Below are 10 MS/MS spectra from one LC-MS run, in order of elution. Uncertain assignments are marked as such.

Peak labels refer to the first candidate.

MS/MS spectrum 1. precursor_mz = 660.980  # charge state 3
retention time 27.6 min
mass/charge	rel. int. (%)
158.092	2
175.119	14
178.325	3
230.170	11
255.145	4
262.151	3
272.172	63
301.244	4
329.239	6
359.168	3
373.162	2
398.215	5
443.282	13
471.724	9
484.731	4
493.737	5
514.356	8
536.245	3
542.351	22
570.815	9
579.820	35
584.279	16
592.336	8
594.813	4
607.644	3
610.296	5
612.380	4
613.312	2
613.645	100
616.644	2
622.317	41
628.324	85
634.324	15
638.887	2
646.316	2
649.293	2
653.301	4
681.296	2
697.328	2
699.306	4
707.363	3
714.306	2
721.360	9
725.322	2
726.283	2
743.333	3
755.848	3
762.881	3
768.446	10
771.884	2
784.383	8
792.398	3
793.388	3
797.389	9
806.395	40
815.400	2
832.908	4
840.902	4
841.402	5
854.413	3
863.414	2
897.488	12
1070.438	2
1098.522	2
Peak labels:
158.092,y1-NH3
175.119,y1
230.170,cleaved tag
255.145,y2-NH3
272.172,y2
301.244,a1
329.239,b1
359.168,internal SRN(+0.98)
443.282,b2
493.737,y9-H3PO4++
514.356,a3
542.351,b3
570.815,b8++
628.324,b9++
714.306,internal PEESRN(+0.98)
721.360,b11++
726.283,y6
743.333,y7-H3PO4
762.881,b12-H3PO4++
768.446,b5
806.395,b13-H3PO4++
897.488,b6
Proposed sequence: (+229.16)-VNVPEESRN(+0.98)GET(+79.97)SPR
Match confidence: 90%
From protein: Gamma-adducin (Add3, Q9QYB5)

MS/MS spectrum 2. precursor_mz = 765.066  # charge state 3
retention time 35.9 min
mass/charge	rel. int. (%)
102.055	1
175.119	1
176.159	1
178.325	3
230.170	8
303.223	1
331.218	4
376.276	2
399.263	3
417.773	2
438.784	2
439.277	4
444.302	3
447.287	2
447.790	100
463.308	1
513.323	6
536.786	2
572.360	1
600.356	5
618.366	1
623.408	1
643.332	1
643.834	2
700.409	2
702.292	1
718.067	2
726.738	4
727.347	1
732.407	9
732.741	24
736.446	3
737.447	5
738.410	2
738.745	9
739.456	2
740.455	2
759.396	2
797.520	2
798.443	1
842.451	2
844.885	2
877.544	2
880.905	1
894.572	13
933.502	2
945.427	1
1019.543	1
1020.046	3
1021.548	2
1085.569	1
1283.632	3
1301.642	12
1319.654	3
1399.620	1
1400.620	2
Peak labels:
102.055,imm(E)
175.119,y1
230.170,cleaved tag
303.223,a1
331.218,b1
399.263,y5++
439.277,y6-NH3++
444.302,b2
447.790,y6++
513.323,b3-H2O
600.356,b4-H2O
618.366,b4
623.408,internal PPK(+229.16)A
732.407,precursor-H3PO4+++
759.396,precursor-NH3+++
797.520,y5
877.544,y6-NH3
894.572,y6
1085.569,b9-H3PO4
1301.642,b11-H3PO4
1399.620,b11
1400.620,b11 isotope
Proposed sequence: (+229.16)-TLSSPT(+79.97)GTETN(+0.98)PPK(+229.16)APR
Match confidence: 90%
From protein: Cordon-bleu protein-like 1 (Cobll1, Q3UMF0)

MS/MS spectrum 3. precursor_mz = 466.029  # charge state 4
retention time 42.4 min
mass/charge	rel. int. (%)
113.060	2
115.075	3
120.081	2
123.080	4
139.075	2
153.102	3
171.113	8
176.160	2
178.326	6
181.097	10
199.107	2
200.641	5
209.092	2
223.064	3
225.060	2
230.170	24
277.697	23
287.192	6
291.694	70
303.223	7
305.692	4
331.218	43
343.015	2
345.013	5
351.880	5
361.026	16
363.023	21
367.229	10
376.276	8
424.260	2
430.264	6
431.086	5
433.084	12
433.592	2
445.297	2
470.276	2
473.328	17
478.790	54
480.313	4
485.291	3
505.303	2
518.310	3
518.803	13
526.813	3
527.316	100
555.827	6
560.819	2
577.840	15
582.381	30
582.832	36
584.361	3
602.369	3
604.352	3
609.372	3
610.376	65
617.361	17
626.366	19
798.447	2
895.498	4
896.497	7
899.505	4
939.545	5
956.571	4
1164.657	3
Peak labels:
171.113,internal PT-CO
181.097,internal PT-H2O
199.107,internal PT
230.170,cleaved tag
303.223,a1
331.218,b1
351.880,y7+++
376.276,y1
430.264,y5++
470.276,y6-NH3++
473.328,y2
478.790,y6++
518.310,y7-H2O++
518.803,y7-NH3++
527.316,y7++
577.840,y8++
582.381,a4
584.361,y3-H2O
602.369,y3
610.376,b4
617.361,y9-H2O++
626.366,y9++
939.545,y6-NH3
956.571,y6
Proposed sequence: (+229.16)-TPS(-18.01)LPTPPTREPK(+229.16)
Match confidence: 85%
Alternative assignments: none of these (15%)
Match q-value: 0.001
From protein: Microtubule-associated protein tau (Mapt, P10637)

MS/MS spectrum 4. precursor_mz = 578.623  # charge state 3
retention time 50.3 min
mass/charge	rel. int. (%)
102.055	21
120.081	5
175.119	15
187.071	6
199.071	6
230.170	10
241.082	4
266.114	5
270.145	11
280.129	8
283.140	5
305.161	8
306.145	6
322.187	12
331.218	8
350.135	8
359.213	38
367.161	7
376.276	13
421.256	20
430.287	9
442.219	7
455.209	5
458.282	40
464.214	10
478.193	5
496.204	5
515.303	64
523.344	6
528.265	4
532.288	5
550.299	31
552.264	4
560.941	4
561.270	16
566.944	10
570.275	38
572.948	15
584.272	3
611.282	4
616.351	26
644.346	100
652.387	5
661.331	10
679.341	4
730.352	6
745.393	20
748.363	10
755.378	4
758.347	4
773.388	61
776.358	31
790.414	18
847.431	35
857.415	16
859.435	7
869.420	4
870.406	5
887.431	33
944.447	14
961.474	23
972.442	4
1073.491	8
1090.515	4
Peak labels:
102.055,imm(E)
120.081,imm(F)
175.119,y1
187.071,internal GE
199.071,internal S(-18.01)E
230.170,cleaved tag
283.140,internal NVS(-18.01)
305.161,y2-NH3
322.187,y2
331.218,a1
359.213,b1
421.256,y3
430.287,a2
458.282,b2
515.303,b3
532.288,y4-H2O
550.299,y4
572.948,precursor-NH3+++
616.351,a4
644.346,b4
661.331,y5-H2O
679.341,y5
730.352,y6-H2O
745.393,a5
748.363,y6
755.378,b5-H2O
773.388,b5
847.431,y7
859.435,a6
869.420,b6-H2O
870.406,b6-NH3
887.431,b6
944.447,y8-NH3
961.474,y8
1073.491,y9-NH3
1090.515,y9
Proposed sequence: (+229.16)-EVGEENVS(-18.01)EEVFR
Match confidence: 90%
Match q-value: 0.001
From protein: Histidine-rich calcium-binding protein (Hrc, Q9WVE4)

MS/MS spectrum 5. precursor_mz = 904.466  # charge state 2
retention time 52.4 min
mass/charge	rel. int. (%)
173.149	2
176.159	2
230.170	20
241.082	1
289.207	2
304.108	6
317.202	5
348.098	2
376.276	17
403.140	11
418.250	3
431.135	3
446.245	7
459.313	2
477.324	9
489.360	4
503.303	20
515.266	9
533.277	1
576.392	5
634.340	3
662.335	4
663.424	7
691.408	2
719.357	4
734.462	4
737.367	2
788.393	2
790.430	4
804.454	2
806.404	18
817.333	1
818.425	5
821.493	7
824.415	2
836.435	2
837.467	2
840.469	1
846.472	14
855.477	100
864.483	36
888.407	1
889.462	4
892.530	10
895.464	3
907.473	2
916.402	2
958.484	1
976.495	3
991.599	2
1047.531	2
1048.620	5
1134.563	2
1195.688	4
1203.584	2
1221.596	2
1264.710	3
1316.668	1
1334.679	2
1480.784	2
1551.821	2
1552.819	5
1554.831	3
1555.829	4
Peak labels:
230.170,cleaved tag
376.276,y1
489.360,y2
515.266,b3-H3PO4
576.392,y3
662.335,b4-H3PO4
663.424,y4
719.357,b5-H3PO4
734.462,y5
817.333,b5
818.425,b6-H3PO4
821.493,y6
855.477,precursor-H3PO4++
888.407,a6
889.462,b7-H3PO4
892.530,y7
895.464,precursor-H2O++
916.402,b6
976.495,b8-H3PO4
991.599,y8
1047.531,b9-H3PO4
1048.620,y9
1134.563,b10-H3PO4
1195.688,y10
1221.596,b11-H3PO4
1264.710,y11-H2O
1334.679,b12-H3PO4
Proposed sequence: (+229.16)-S(+79.97)Q(+0.98)SFGVASASSIK(+229.16)
Match confidence: 90%
From protein: Smoothelin-like protein 2 (Smtnl2, Q8CI12)

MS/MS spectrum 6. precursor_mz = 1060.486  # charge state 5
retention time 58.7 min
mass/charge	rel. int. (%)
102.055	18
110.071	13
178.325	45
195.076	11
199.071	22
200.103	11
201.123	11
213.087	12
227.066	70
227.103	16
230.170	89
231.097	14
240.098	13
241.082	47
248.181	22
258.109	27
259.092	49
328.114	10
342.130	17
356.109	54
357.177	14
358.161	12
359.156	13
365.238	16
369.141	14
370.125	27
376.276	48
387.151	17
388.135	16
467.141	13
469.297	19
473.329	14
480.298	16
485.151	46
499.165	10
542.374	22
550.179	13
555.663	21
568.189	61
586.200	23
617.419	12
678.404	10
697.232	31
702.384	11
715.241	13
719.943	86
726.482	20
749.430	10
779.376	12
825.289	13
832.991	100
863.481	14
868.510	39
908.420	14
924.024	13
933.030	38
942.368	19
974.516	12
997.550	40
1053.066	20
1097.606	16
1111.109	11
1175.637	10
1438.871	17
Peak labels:
102.055,imm(E)
230.170,cleaved tag
357.177,internal EQV
358.161,internal VEE
359.156,internal TEQ
369.141,internal EEQ-H2O
370.125,internal EEE-H2O
376.276,y1
387.151,internal EEQ
388.135,internal EEE
473.329,y2
480.298,y8+++
542.374,y5++
555.663,y10+++
719.943,y8++
726.482,y4
832.991,y10++
868.510,y11++
924.024,y12-H2O++
933.030,y12++
997.550,y13++
1053.066,y14-NH3++
1111.109,y15++
1175.637,y16++
1438.871,y8
Proposed sequence: (+229.16)-M(+15.99)SDEETEQVEEQYEEEEEAQEEEVQEEAPEPEEK(+229.16)PRPK(+229.16) via the M+3 peak
Match confidence: 50%
Alternative assignments: (+229.16)-M(+15.99)SDEETEQVEEQ(+0.98)YEEEEEAQEEEVQEEAPEPEEK(+229.16)PRPK(+229.16) via the M+2 peak (15%); (+229.16)-M(+15.99)SDEETEQVEEQYEEEEEAQ(+0.98)EEEVQEEAPEPEEK(+229.16)PRPK(+229.16) via the M+2 peak (15%); (+229.16)-M(+15.99)SDEETEQ(+0.98)VEEQYEEEEEAQEEEVQEEAPEPEEK(+229.16)PRPK(+229.16) via the M+2 peak (15%)
From protein: Isoform B1e16 of Troponin T, fast skeletal muscle (Tnnt3, Q9QZ47-7)

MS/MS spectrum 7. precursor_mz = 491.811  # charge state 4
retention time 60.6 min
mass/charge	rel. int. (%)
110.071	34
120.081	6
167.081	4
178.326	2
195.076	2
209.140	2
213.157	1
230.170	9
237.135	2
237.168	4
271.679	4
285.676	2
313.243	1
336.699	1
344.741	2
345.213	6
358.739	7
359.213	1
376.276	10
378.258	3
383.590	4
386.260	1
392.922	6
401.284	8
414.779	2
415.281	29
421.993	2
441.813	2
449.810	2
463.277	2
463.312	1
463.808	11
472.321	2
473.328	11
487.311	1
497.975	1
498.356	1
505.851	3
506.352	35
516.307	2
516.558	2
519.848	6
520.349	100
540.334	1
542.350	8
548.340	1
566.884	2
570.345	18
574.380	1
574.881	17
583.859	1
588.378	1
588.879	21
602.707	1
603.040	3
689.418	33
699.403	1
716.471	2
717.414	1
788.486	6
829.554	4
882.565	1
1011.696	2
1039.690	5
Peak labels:
110.071,imm(H)
120.081,imm(F)
167.081,internal S(-18.01)P
209.140,internal HV-CO
230.170,cleaved tag
237.135,internal HV
237.168,y2++
271.679,y3++
336.699,y4-NH3++
345.213,y4++
358.739,b2++
359.213,b1
376.276,y1
392.922,b6+++
415.281,b3++
463.277,y6++
463.808,b4++
473.328,y2
487.311,precursor-H2O++++
497.975,b9+++
520.349,b5++
542.350,y3
588.879,b6++
689.418,y4
716.471,b2
788.486,y5
829.554,b3
1011.696,a5
1039.690,b5
Proposed sequence: (+229.16)-EK(+229.16)IPLHVFS(-18.01)PK(+229.16)
Match confidence: 90%
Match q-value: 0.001

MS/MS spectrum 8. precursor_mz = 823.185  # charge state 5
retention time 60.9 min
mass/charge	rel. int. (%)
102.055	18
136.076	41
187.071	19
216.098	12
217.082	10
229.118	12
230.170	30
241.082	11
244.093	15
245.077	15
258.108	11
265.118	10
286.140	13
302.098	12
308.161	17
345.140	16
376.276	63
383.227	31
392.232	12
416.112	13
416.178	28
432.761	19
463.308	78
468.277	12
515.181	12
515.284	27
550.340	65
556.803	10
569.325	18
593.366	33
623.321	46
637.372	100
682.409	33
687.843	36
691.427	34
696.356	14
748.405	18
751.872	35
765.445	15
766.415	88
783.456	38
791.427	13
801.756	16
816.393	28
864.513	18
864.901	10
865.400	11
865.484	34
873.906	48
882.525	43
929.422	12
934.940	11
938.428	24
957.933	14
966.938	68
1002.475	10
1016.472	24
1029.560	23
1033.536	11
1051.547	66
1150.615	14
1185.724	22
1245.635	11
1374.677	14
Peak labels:
102.055,imm(E)
136.076,imm(Y)
187.071,internal EG
216.098,internal TN
217.082,internal TD
229.118,internal EV
230.170,cleaved tag
244.093,internal NE
245.077,internal DE
258.108,internal EQ
265.118,internal YT
286.140,internal EGV
302.098,internal DEG
345.140,internal TNE
376.276,y1
383.227,b5-H2O++
392.232,b5++
416.178,internal ATNE
432.761,b6-H2O++
463.308,y2
468.277,b2
515.284,b7++
550.340,y3
556.803,b8-H2O++
569.325,b3
623.321,b9++
637.372,y4
682.409,b4
687.843,b10++
748.405,y5-H2O
751.872,b11++
765.445,b5-H2O
766.415,y5
783.456,b5
816.393,b12++
864.513,b6-H2O
864.901,b13-H2O++
865.400,b13-NH3++
865.484,y6
873.906,b13++
882.525,b6
929.422,b14-H2O++
938.428,b14++
957.933,b15-H2O++
966.938,b15++
1016.472,b16++
1029.560,b7
1033.536,y8-H2O
1051.547,y8
1150.615,y9
1245.635,b9
1374.677,b10
Proposed sequence: (+229.16)-THTLTVM(+15.99)TDEQEDEGVYTC(+45.99)VATNEVGEVESSSK(+229.16) via the M+3 peak
Match confidence: 80%
Alternative assignments: (+229.16)-THTLTVM(+15.99)TDEQEDEGVYTC(+45.99)VATN(+0.98)EVGEVESSSK(+229.16) via the M+2 peak (15%)
From protein: Titin (Ttn, A2ASS6)

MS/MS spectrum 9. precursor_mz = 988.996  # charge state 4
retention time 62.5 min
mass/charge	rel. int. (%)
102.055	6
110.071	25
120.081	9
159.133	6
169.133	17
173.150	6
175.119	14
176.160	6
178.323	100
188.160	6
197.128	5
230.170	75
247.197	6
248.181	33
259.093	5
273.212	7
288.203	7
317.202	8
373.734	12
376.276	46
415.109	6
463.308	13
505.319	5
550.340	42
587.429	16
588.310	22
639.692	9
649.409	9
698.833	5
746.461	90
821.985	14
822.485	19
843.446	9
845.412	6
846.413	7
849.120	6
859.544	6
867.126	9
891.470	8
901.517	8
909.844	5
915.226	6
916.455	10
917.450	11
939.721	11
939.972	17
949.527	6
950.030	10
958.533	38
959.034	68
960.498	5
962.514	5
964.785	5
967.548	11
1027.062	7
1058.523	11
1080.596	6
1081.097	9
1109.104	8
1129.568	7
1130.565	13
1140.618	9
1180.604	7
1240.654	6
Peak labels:
102.055,imm(E)
120.081,imm(F)
230.170,cleaved tag
373.734,y5++
376.276,y1
463.308,y2
550.340,y3
587.429,b1
649.409,y4
746.461,y5
821.985,b8++
822.485,b8++ isotope
859.544,y6
949.527,b11-H2O++
950.030,b11-H2O++ isotope
958.533,b11++
959.034,b11++ isotope
1080.596,b13++
1081.097,b13++ isotope
1109.104,b14++
Proposed sequence: (+229.16)-K(+229.16)PK(+229.16)VEEEDTGDPFGFDS(+79.97)DDESLPVSSK(+229.16) via the M+2 peak
Match confidence: 50%
Alternative assignments: (+229.16)-K(+229.16)PK(+229.16)VEEEDTGDPFGFDSDDES(+79.97)LPVSSK(+229.16) via the M+2 peak (40%)
From protein: Wings apart-like protein homolog (Wapl, Q65Z40)

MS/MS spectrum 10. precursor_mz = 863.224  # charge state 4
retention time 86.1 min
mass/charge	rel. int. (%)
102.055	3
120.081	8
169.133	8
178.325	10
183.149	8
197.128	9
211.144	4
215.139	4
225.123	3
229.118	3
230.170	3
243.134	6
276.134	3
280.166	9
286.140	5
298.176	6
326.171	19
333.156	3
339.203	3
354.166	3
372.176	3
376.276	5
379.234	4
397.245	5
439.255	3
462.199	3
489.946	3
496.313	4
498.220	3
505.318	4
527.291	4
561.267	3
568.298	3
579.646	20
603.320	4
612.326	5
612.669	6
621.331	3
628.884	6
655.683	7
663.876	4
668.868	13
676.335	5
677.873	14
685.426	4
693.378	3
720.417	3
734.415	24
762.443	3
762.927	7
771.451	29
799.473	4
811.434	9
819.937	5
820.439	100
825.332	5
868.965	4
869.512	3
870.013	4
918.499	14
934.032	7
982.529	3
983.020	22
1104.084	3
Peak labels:
102.055,imm(E)
120.081,imm(F)
169.133,internal PV-CO
183.149,internal PI-CO
197.128,internal PV
211.144,internal PI
215.139,internal TL
225.123,internal EL-H2O
229.118,internal VE
230.170,cleaved tag
243.134,internal EL
276.134,internal FQ
280.166,internal PIS-H2O
286.140,internal IGD
298.176,internal PIS
326.171,internal PVE
333.156,internal GFQ
339.203,internal QPI
397.245,internal PISV
439.255,internal PVEL
462.199,internal EGFQ
496.313,y5-H2O
527.291,b5++
612.326,b7-H2O++
621.331,b7++
628.884,b8-H3PO4++
668.868,b8-H2O++
677.873,b8++
685.426,b9-H3PO4++
734.415,b9++
762.927,b10++
811.434,b11-H2O++
820.439,b11++
868.965,b12++
869.512,b13-H3PO4++
870.013,b13-H3PO4++ isotope
918.499,b13++
934.032,b14-H3PO4++
982.529,b4
983.020,b14++
Proposed sequence: (+229.16)-K(+229.16)LS(+79.97)DASTLIGDPVELQAVVEGFQPISVV
Match confidence: 65%
Alternative assignments: (+229.16)-K(+229.16)LSDAS(+79.97)TLIGDPVELQAVVEGFQPISVV (15%); (+229.16)-K(+229.16)LSDAST(+79.97)LIGDPVELQAVVEGFQPISVV (5%)
From protein: Titin (Ttn, A2ASS6)

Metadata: Sample organism: Mus musculus. Sample details: strain: C57BL/6J; material: quadriceps muscle; extract: TiO2 phosphopeptide enrichment (acetyl-lysine flow-through); sex: male; mixed groups: young, aged, aged + Corylin, pooled reference. The proteins were cleaved with trypsin. Run on Orbitrap Fusion Lumos.